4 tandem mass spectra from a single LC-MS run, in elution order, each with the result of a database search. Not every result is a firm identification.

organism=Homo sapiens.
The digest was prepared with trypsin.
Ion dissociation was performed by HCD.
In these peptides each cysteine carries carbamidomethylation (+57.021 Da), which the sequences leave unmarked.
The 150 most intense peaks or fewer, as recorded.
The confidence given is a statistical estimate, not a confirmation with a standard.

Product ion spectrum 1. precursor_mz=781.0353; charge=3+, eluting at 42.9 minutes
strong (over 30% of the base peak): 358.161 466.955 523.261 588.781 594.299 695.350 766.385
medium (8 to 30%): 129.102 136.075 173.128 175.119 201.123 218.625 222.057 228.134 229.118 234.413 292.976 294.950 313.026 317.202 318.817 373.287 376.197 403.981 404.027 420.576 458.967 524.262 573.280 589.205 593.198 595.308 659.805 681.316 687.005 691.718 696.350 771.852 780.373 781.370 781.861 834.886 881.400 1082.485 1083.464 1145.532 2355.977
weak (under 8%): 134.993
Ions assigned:
695.350: y6
523.261: y4
594.299: y5
358.161: b3
766.385: y7
175.119: y1
696.350: y6 13C
595.308: y5 13C
229.118: b2
1083.464: y10
1145.532: b10
201.123: a2
376.197: y3
524.262: y4 13C
Peptide call: LDELQDKSESLSDN(+0.98)ATAFSNR, 0.55 or LDELQDKSESLSDNATAFSNR isolated at M+1, 0.35
The 1 Da shift has two readings: isotope or deamidation.

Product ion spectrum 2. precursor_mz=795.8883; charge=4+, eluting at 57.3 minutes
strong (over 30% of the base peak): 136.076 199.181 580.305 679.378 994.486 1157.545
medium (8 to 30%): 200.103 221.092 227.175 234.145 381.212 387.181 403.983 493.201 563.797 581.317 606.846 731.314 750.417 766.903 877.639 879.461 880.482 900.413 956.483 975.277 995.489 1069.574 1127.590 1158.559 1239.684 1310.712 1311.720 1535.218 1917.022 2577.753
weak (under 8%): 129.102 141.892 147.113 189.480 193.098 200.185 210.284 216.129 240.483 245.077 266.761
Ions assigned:
136.076: immonium Y
580.305: y5
1157.545: y10
994.486: y9
679.378: y6
199.181: a2
1310.712: b12
1239.684: b11
1311.720: b12 13C
750.417: y7
234.145: y2
1158.559: y10 13C
956.483: b8
381.212: y3
995.489: y9 13C
227.175: b2
879.461: y8
1069.574: b9
563.797: b10++
493.201: internal YNSQ
221.092: internal YG
200.103: internal AQ
147.113: y1
200.185: a2 13C
193.098: internal YG-CO
245.077: internal DE
129.102: y1-H2O
Peptide call: LLAETHYQLGLAYGYNSQYDEAVAQFSK isolated at M+1, 0.90

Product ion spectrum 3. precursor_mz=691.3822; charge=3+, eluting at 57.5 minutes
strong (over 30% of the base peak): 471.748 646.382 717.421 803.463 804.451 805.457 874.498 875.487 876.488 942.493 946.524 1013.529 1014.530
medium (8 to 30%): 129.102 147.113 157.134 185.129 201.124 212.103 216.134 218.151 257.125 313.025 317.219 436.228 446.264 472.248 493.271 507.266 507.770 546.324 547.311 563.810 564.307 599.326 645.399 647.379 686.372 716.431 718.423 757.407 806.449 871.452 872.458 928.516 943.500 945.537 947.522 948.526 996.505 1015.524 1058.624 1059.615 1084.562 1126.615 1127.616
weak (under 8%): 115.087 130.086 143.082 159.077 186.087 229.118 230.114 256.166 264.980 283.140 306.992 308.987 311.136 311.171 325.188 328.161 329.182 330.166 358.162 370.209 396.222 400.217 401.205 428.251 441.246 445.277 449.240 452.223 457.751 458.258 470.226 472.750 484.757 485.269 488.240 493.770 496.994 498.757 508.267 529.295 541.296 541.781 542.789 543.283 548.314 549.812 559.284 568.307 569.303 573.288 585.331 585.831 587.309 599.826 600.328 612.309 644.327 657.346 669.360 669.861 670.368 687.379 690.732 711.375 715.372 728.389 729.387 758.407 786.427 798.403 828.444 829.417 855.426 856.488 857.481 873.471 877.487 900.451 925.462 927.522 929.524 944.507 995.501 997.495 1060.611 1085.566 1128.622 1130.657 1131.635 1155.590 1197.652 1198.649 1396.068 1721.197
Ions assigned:
1013.529: b10
1014.530: b10 13C
471.748: b9++
803.463: y8
874.498: y9
942.493: b9
645.399: y6
507.266: b10++
945.537: y10
472.248: b9++ 13C
871.452: b8
546.324: y5
716.431: y7
507.770: b10++ 13C
943.500: b9 13C
563.810: b11++
129.102: y1-H2O
218.151: y2
317.219: y3
185.129: internal IA
1126.615: b11
757.407: b7
686.372: b6
564.307: b11++ 13C
996.505: b10-NH3
599.326: b12++
257.125: internal ANA
1127.616: b11 13C
157.134: internal IA-CO
212.103: internal TQ-H2O
147.113: y1
436.228: b8++
201.124: y2-NH3
216.134: b2
872.458: b8 13C
928.516: y19++
1058.624: y11
186.087: internal AN
573.288: b5
370.209: internal IANA
230.114: internal TQ
458.258: b4
472.750: b9++ 13C2
758.407: b7 13C
256.166: internal AAL
329.182: internal VTQ
445.277: y4
687.379: b6 13C
944.507: b9 13C2
1197.652: b12
229.118: internal DI
1128.622: b11 13C2
857.481: y9-NH3
669.360: b14-H2O++
400.217: internal AVTQ
508.267: b10++ 13C2
856.488: y9-H2O
529.295: y5-NH3
927.522: y10-H2O
498.757: b10-NH3++
786.427: y8-NH3
600.328: b12++ 13C2
428.251: y4-NH3
669.861: b14-H2O++ 13C
599.826: b12++ 13C
358.162: internal LED
143.082: internal AA
328.161: internal ANAA
1198.649: b12 13C
311.171: internal VTQ-H2O
670.368: b14-H2O++ 13C2
115.087: internal AA-CO
159.077: internal AS
130.086: y1-NH3
925.462: b9-NH3
Peptide call: SKLEDIANAALAASAVTQVAK isolated at M+1, 0.60 or SKLEDIANAALAASAVTQ(+0.98)VAK, 0.30
The 1 Da shift has two readings: isotope or deamidation.

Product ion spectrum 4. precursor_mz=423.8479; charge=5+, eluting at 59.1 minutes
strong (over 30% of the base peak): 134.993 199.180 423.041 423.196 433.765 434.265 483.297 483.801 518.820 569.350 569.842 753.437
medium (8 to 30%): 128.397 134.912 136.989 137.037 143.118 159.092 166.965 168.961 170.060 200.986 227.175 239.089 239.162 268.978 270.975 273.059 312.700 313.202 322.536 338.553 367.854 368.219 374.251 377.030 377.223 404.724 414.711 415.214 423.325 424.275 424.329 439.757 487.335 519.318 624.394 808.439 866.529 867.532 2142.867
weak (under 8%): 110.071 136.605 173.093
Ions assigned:
433.765: y7++
434.265: y7++ 13C
483.801: y8++ 13C
483.297: y8++
199.180: a2
753.437: y6
518.820: y9++
569.350: y10++
377.223: y6++
312.700: y5++
519.318: y9++ 13C
866.529: y7
487.335: y4
374.251: y3
313.202: y5++ 13C
624.394: y5
867.532: y7 13C
368.219: y6-H2O++
322.536: y8+++
227.175: b2
173.093: internal AT
110.071: immonium H
Peptide call: LIDLHTNVATAVLEHIKAR isolated at M+1, 0.90